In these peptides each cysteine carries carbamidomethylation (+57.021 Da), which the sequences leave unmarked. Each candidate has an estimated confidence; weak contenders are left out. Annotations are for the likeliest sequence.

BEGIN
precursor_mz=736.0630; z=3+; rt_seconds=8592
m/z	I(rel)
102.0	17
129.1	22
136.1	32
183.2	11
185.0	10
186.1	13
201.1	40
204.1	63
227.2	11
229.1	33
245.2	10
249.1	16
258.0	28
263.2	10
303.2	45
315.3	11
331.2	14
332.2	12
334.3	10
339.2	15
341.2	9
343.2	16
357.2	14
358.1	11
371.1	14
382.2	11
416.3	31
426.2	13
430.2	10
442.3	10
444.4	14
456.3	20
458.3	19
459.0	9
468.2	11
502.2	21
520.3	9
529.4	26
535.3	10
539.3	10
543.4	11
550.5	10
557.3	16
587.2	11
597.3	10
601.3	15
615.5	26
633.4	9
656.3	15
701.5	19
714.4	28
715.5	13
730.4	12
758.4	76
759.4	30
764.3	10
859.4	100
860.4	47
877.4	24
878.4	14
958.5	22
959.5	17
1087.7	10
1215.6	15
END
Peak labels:
859.4,y9
758.4,y8
204.1,y2
860.4,y9 13C
303.2,y3
201.1,a2
229.1,b2
136.1,immonium Y
416.3,y4
759.4,y8 13C
714.4,b7
615.5,b12-H2O^2 or b6
529.4,y5
877.4,b8
958.5,y10
129.1,y1-H2O
502.2,b5
701.5,y7
959.5,y10 13C
1215.6,y13
878.4,b8 13C
186.1,y2-H2O
715.5,b7 13C
535.3,y11-H2O^2
1087.7,y11
597.3,b6-H2O
Shortlist:
1) LDESGIVYIGAEVTGGDILVGK isolated at M+1 (90%)
Mods: none | Share of listed intensity explained: 62% | Cleavages seen: 14 of 21 | Observed mass: 2205.167 Da (M+1 peak)

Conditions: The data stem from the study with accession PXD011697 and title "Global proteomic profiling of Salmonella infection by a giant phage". The biological source of the sample is Salmonella phage SPN3US. Cleaved with trypsin. The instrument was Orbitrap Fusion Lumos. Fragment masses are of low resolution, good to about 0.5 m/z.